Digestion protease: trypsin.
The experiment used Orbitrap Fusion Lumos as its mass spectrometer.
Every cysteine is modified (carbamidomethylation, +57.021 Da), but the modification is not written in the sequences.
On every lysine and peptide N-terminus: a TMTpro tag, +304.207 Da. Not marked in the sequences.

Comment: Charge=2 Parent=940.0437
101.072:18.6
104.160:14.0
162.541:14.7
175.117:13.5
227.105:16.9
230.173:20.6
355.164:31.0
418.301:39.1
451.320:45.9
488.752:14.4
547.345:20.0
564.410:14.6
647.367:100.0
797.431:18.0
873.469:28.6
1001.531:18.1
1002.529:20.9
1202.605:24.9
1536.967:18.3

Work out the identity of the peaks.
y(1): 451.320
y(2): 564.410
b(1): 418.301
b(2): 547.345
b(4): 797.431
b(7): 1202.605

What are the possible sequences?
LESYFEELLK, near certain

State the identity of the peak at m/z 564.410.
m/z 564.410 corresponds to y(2), i.e. the last 2 residues (LK), charge 1+.